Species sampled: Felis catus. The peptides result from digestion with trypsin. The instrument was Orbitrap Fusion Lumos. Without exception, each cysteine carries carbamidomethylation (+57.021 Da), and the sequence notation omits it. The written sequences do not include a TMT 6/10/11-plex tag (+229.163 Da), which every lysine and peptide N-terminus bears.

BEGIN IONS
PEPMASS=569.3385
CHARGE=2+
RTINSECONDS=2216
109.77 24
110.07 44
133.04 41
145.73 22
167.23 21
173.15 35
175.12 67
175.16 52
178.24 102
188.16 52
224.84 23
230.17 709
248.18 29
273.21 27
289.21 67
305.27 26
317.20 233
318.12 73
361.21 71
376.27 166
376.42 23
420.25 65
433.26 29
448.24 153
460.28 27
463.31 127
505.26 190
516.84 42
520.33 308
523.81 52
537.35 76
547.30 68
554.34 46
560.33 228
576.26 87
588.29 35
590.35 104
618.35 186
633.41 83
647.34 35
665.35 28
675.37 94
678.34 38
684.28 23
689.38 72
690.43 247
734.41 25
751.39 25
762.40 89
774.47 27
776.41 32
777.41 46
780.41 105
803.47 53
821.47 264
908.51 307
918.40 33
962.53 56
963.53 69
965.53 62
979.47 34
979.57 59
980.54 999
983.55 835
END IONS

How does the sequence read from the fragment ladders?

For precursor m/z 569.3385 and charge 2+: neutral mass 1136.662 Da.

Beginning at water plus a proton (19.018), read the y ions from the C-terminus:
y1 376.27: +357.25 = K(+229.16)
y2 463.31: +87.04 = S
y3 520.33: +57.02 = G
y4 633.41: +113.08 = L/I
y5 690.43: +57.02 = G
y6 821.47: +131.04 = M
Last y ion to MH+: 316.20 = S with the terminal +229.16

b series read N-terminus first; origin at a proton (1.007):
b1 317.20: +316.19 = S with the terminal +229.16
b2 448.24: +131.04 = M
b3 505.26: +57.02 = G
b4 618.35: +113.09 = L/I
b5 675.37: +57.02 = G
b6 762.40: +87.03 = S
What is left from the last b ion to MH+ less water: 357.26 = K(+229.16)

Matched peptide: SMGLGSK. Calculated mass: 1136.663 Da. Telling L from I takes more than these masses.

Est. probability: 99%
Peak annotations:
230.17 → intact tag
289.21 → a1
317.20 → b1
376.27 → y1
420.25 → a2
448.24 → b2
463.31 → y2
505.26 → b3
520.33 → y3
560.33 → parent-H2O^2
590.35 → a4
618.35 → b4
633.41 → y4
675.37 → b5
690.43 → y5
734.41 → a6
762.40 → b6
803.47 → y6-H2O
821.47 → y6